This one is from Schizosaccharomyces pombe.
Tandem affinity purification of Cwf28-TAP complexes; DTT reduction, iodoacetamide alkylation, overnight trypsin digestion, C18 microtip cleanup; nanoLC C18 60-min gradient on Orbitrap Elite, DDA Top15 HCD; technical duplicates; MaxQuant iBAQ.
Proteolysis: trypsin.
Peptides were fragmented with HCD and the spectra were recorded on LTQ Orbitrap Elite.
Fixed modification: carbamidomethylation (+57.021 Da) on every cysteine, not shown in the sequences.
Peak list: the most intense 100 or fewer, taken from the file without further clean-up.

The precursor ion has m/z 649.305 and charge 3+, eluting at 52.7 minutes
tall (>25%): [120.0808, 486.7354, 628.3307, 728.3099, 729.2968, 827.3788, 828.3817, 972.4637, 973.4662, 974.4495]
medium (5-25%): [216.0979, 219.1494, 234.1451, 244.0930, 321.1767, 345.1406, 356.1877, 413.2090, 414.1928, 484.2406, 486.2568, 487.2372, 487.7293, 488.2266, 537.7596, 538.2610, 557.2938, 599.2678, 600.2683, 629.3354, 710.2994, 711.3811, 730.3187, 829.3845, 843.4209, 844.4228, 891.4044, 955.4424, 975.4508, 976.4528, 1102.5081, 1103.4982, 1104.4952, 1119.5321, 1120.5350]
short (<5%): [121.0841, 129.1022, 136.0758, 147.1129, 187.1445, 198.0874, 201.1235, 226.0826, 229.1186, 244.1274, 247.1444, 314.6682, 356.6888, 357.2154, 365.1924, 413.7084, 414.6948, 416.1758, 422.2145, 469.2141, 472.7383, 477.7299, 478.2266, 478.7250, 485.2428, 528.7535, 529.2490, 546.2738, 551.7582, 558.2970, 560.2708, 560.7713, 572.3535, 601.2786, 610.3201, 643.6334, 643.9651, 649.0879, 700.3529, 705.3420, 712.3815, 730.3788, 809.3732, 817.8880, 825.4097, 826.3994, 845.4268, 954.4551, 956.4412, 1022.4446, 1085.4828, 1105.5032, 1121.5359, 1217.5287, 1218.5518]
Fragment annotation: [(147.1129, "y(1)"), (234.1451, "y(2)"), (321.1767, "y(3)"), (484.2406, "y(4)"), (599.2678, "y(5)"), (728.3099, "y(6)"), (827.3788, "y(7)"), (414.1928, "y(7)^2"), (974.4495, "y(8)"), (487.7293, "y(8)^2"), (1103.4982, "y(9)"), (1217.5287, "y(10)"), (244.1274, "b(2)"), (357.2154, "b(3)"), (486.2568, "b(4)"), (557.2938, "b(5)"), (628.3307, "b(6)"), (314.6682, "b(6)^2"), (365.1924, "b(7)^2"), (843.4209, "b(8)"), (422.2145, "b(8)^2"), (972.4637, "b(9)"), (486.7354, "b(9)^2"), (1119.5321, "b(10)"), (560.2708, "b(10)^2"), (129.1022, "y(1)-18"), (710.2994, "y(6)-18"), (809.3732, "y(7)-18"), (1085.4828, "y(9)-18"), (610.3201, "b(6)-18"), (356.1877, "b(7)-18^2"), (825.4097, "b(8)-18"), (826.3994, "b(8)-17"), (413.2090, "b(8)-18^2"), (954.4551, "b(9)-18"), (955.4424, "b(9)-17"), (477.7299, "b(9)-18^2"), (478.2266, "b(9)-17^2"), (1102.5081, "b(10)-17"), (551.7582, "b(10)-17^2"), (891.4044, "b(16)-18^2"), (643.6334, "precursor-17^3"), (198.0874, "int(TN-18)"), (201.1235, "int(DL-28)"), (216.0979, "int(TN)"), (219.1494, "int(FV-28)"), (226.0826, "int(NE-18)"), (229.1186, "int(DL)"), (244.0930, "int(NE)"), (247.1444, "int(FV)"), (345.1406, "int(TNE)"), (416.1758, "int(ATNE)"), (120.0808, "F immonium"), (136.0758, "Y immonium"), (121.0841, "F immonium isotope"), (356.6888, "b(7)-18^2 isotope"), (413.7084, "b(8)-18^2 isotope"), (414.6948, "y(7)^2 isotope"), (478.7250, "b(9)-17^2 isotope"), (485.2428, "y(4) isotope"), (487.2372, "b(9)^2 isotope"), (488.2266, "y(8)^2 isotope"), (558.2970, "b(5) isotope"), (560.7713, "b(10)^2 isotope"), (600.2683, "y(5) isotope"), (629.3354, "b(6) isotope"), (643.9651, "precursor-17^3 isotope"), (828.3817, "y(7) isotope"), (829.3845, "y(7) 2nd isotope"), (844.4228, "b(8) isotope"), (845.4268, "b(8) 2nd isotope"), (956.4412, "b(9)-17 isotope"), (973.4662, "b(9) isotope"), (975.4508, "y(8) isotope"), (976.4528, "y(8) 2nd isotope"), (1104.4952, "y(9) isotope"), (1105.5032, "y(9) 2nd isotope"), (1120.5350, "b(10) isotope"), (1121.5359, "b(10) 2nd isotope")]
Best match: KDLEAATNEFVEDYSSK [99%]
Mods: none; Chemical formula: C84H128N20O33; Explained intensity: 90%; Protein match: Pre-mRNA-splicing factor ATP-dependent RNA helicase-like protein cdc28 (cdc28, Q10752); Location: 194-210; Organism: Schizosaccharomyces pombe; Measured neutral mass: 1944.893 Da; Residues whose order the peaks leave open: K1-D2